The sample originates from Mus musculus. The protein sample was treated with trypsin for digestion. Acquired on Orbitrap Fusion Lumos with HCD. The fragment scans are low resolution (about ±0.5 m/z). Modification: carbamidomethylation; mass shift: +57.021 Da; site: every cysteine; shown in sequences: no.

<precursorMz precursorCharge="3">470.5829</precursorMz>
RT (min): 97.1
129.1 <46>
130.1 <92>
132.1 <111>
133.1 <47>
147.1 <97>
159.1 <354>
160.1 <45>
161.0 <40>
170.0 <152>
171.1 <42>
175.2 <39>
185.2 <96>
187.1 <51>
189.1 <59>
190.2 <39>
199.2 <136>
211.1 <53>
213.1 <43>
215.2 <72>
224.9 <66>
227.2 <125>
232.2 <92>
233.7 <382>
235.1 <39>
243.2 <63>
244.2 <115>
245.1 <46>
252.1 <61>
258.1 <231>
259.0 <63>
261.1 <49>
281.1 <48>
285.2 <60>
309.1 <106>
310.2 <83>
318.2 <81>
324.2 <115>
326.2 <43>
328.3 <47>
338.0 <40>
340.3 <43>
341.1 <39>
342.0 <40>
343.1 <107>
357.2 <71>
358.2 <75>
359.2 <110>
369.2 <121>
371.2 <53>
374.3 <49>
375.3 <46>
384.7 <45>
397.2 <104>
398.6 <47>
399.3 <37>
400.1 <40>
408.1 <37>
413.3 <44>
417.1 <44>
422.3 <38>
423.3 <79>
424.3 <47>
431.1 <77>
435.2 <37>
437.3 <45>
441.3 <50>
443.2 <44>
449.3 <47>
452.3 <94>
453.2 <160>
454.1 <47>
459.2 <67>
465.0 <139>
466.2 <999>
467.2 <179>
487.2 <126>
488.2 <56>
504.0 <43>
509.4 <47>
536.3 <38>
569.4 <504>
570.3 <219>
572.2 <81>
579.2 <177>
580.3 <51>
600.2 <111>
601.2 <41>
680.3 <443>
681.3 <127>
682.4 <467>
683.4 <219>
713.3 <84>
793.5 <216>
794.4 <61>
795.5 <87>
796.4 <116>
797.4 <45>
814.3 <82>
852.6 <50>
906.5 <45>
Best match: WGMELLTLPHGR
Conf.: firm
Modified residues: none; Chemical formula: C64H100N18O16S; Monoisotopic mass: 1408.7285 Da; Intensity explained: 35%; Protein: SH2 domain-containing protein 3C (Sh2d3c, Q9QZS8); Position in protein: 613-624; Precursor neutral mass: 1408.727 Da
Interpreted peaks:
466.2  y4
680.3  y6
233.7  y4++
159.1  imm. W
793.5  y7
467.2  y4 isotope
579.2  y5
681.3  y6 isotope
369.2  y3
244.2  b2
397.2  y7++
185.2  y3++
232.2  y2
794.4  y7 isotope
580.3  y5 isotope
449.3  y4-NH3
906.5  y8
175.2  y1